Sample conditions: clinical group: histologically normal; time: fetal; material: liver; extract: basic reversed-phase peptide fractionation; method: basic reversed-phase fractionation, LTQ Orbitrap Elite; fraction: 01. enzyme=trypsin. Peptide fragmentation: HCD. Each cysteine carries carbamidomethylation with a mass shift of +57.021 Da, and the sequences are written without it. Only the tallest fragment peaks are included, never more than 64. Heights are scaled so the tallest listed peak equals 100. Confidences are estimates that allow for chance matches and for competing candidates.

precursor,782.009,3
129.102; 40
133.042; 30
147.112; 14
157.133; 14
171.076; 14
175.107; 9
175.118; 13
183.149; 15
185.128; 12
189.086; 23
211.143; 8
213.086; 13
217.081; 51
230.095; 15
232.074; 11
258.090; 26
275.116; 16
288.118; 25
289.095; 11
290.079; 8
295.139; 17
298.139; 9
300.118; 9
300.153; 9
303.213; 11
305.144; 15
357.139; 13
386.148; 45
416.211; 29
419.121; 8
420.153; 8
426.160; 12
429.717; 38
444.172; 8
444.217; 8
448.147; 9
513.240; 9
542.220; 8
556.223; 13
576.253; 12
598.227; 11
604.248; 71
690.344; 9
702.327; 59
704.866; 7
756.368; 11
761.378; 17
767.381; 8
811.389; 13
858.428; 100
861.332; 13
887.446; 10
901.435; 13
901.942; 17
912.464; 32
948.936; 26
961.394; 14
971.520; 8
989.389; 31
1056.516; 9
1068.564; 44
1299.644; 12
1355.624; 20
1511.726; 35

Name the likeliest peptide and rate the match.
SEACPCQPDSGSPLPAEEEKR
Chance of being right: 99%

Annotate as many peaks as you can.
133.04 → Imm-C(cam)
175.12 → y1
189.09 → a2
217.08 → b2
288.12 → b3
298.14 → internal PAE
300.12 → internal PDS
303.21 → y2
357.14 → internal PDSG
386.15 → internal PCQ
420.15 → a4
429.72 → y7^2
444.17 → internal PDSGS
448.15 → b4
556.22 → internal PAEEE
598.23 → internal PCQPD
690.34 → y5
756.37 → y14^2
761.38 → y6
811.39 → y15-18^2
858.43 → y7
948.94 → y17^2
971.52 → y8
1068.56 → y9
1299.64 → y12
1511.73 → y14

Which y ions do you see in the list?
y1, y2, y5, y6, y7, y8, y9, y12, y14 and y17.